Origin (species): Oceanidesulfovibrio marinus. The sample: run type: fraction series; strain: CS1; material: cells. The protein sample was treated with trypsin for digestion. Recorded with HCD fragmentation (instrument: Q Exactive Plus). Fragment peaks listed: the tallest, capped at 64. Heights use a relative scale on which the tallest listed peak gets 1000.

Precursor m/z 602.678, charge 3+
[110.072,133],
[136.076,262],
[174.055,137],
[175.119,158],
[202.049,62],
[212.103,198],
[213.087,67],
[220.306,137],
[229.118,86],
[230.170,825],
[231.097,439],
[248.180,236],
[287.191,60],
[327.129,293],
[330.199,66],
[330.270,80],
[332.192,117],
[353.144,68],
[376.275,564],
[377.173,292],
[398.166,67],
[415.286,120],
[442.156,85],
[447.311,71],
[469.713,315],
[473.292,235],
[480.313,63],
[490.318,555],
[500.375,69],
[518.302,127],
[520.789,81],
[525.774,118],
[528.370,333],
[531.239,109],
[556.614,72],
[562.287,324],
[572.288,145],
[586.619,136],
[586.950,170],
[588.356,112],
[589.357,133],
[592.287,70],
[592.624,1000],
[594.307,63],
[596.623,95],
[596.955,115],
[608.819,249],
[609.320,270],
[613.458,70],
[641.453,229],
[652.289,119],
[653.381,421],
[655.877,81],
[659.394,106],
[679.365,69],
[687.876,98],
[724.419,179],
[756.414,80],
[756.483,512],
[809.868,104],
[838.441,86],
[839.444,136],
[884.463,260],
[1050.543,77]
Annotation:
- 376.275: y1
- 490.318: y2
- 653.381: y3
- 724.419: y4
- 839.444: y5
- 1050.543: y7
- 525.774: y7^2+
- 415.286: b2
- 528.370: b3
- 641.453: b4
- 756.483: b5
- 473.292: y2-NH3
- 330.270: a1
- 500.375: a3
- 613.458: a4
- 327.129: internal DPN
- 398.166: internal PNDA
- 442.156: internal DPND
- 136.076: Imm-Y
- 230.170: whole tag
Call: K[TMT6plex]GIIDPNDAYNK[TMT6plex]
How sure: fairly high, 95%
Could also be: [TMT6plex]-KGIIDPNDAYNK[TMT6plex] - very low, 5%
The site of the modification is ambiguous.
Chemical formula: C75[13C]8H134N18[15N]2O24
Monoisotopic mass: 1805.0089 Da
Bonds covered: 9 of 11
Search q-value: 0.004
Protein's organism: Oceanidesulfovibrio marinus
Neutral mass: 1805.012 Da
Order not fixed by the main ion series: K1-G2, P6-N7